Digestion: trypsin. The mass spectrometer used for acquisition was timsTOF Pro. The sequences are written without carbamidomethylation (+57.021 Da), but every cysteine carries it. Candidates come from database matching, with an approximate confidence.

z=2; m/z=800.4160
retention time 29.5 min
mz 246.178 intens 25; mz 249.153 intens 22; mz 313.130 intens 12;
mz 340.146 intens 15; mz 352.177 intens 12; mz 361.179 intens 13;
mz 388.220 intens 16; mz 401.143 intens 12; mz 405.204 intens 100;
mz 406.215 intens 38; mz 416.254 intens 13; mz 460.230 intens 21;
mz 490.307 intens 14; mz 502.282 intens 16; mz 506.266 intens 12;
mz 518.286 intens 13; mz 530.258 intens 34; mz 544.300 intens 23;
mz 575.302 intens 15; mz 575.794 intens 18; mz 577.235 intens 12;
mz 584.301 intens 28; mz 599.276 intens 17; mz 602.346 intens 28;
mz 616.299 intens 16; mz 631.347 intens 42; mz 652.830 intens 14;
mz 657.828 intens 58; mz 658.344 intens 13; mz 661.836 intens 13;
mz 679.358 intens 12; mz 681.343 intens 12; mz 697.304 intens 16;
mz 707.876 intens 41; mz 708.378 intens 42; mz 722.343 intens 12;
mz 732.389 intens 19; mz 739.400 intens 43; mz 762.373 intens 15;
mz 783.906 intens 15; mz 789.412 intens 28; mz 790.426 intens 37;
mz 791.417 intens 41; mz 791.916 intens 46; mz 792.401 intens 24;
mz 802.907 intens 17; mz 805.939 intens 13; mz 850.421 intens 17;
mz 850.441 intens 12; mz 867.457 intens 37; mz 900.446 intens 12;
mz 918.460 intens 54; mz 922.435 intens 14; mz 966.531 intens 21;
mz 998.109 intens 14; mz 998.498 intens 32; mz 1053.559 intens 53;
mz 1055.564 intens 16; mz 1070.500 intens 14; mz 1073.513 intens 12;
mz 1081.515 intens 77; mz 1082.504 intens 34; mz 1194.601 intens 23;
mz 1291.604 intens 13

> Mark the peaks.
y2 at 246.178 | y9-H2O²⁺ at 518.286 | b5-NH3 at 530.258 | y10-H2O²⁺ at 575.302 | y10-NH3²⁺ at 575.794 | y10²⁺ at 584.301 | y5 at 602.346 | b6-H2O at 616.299 | y11²⁺ at 657.828 | y6 at 739.400 | parent-H2O²⁺ at 791.417 | parent-NH3²⁺ at 791.916 | y7-NH3 at 850.441 | y7 at 867.457 | y8 at 966.531 | b9 at 998.498 | y9 at 1053.559

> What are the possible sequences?
SVVFNSVQHLQDVK
How sure: secure
Looks chimeric with: IYQIYEGTSQIQR [z=2] - y3 at 416.254 | y5 at 631.347 | y6 at 732.389 | y7 at 789.412 | y8 at 918.460 | y9 at 1081.515 | y10 at 1194.601